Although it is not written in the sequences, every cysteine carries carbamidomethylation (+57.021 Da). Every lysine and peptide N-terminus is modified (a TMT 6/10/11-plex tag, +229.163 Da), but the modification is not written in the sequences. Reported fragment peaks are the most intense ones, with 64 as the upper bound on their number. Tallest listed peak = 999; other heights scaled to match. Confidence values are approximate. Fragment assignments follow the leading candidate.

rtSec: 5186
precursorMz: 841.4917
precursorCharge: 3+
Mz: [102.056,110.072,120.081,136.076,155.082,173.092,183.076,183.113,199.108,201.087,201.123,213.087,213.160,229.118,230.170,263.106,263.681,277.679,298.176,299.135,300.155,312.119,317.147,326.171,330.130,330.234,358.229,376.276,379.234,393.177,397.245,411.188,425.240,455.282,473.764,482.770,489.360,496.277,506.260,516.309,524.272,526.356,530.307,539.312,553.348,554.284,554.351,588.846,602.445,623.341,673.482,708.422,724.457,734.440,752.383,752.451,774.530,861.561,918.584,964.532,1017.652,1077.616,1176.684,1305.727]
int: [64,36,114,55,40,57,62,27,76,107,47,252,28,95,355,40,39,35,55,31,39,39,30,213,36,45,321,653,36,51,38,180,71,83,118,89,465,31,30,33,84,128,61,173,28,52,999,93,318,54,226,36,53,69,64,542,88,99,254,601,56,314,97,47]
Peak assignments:
| m/z | ion |
|---|---|
| 102.056 | E immonium |
| 155.082 | TA-18 internal |
| 173.092 | TA internal |
| 183.076 | EA-18 internal |
| 199.108 | PT internal |
| 201.087 | EA internal |
| 201.123 | DL-28 internal |
| 213.087 | PD internal |
| 213.160 | LV internal |
| 229.118 | DL internal |
| 230.170 | intact tag |
| 298.176 | VPT internal |
| 300.155 | VEA internal |
| 312.119 | EAE-18 internal |
| 317.147 | GSTA internal |
| 326.171 | PDL internal |
| 330.130 | EAE internal |
| 330.234 | a(1) |
| 358.229 | b(1) |
| 376.276 | y(1) |
| 411.188 | PTPD internal |
| 425.240 | PDLV internal |
| 455.282 | b(2) |
| 489.360 | y(2) |
| 524.272 | PTPDL internal |
| 526.356 | a(3) |
| 554.284 | PDLVE internal |
| 554.351 | b(3) |
| 602.445 | y(3) |
| 623.341 | PTPDLV internal |
| 673.482 | y(4) |
| 724.457 | a(5) |
| 734.440 | b(5)-18 |
| 752.451 | b(5) |
| 774.530 | y(5) |
| 861.561 | y(6) |
| 918.584 | y(7) |
| 964.532 | b(7) |
| 1017.652 | y(8) |
| 1077.616 | b(8) |
| 1176.684 | b(9) |
| 1305.727 | b(10) |
Assignment: QPVPTPDLVEAEVGSTALLK
Reliability: 0.99
PTMs: only the fixed ones | Molecular formula: C108[13C]8H194N24[15N]2O35 | Theoretical neutral mass: 2521.4409 Da | Mass error: +4.9 ppm | Matched intensity: 86% | Bond coverage: 16 of 19 | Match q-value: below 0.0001 | Source protein: Cell surface glycoprotein MUC18 (Mcam, Q8R2Y2) | Residues: 30-49 | Protein's organism: Mus musculus | Precursor neutral mass: 2521.453 Da

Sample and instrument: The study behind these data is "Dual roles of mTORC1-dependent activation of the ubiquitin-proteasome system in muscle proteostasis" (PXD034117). Species of origin: Mus musculus. The sample: material: skeletal muscle. Proteins were proteolysed with trypsin. Instrument | Q Exactive HF.